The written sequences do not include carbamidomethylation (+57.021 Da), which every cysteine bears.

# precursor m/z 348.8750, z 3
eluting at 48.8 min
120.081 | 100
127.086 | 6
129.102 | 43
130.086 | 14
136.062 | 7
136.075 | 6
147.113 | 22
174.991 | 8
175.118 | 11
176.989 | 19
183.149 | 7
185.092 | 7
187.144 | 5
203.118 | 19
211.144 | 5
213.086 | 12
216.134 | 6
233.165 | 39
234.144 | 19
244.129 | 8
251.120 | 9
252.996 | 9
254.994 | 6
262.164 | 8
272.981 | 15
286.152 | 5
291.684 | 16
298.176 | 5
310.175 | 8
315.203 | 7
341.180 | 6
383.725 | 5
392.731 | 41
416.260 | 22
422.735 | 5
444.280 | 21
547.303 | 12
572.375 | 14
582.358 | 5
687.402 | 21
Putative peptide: IFPDKPISK (confidence 0.99)
Mods: none
Chemical formula: C50H81N11O13
Calculated mass: 1043.6015 Da
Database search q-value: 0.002
Order not fixed by the main ion series: I1-F2, P6-I7
Annotated peaks: 120.08 imm(F), 129.10 y1-H2O, 392.73 y7++, 233.17 a2, 147.11 y1, 687.40 y6, 444.28 y4, 234.14 y2, 572.38 y5, 130.09 y1-NH3, 213.09 internal PD, 244.13 internal DK, 185.09 internal PD-CO, 183.15 internal PI-CO, 341.18 b6-NH3++, 216.13 y2-H2O, 298.18 internal PIS, 211.14 internal PI, 383.73 y7-H2O++

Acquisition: The peptides come from proteins digested with trypsin. These are HCD spectra acquired on Q Exactive HF.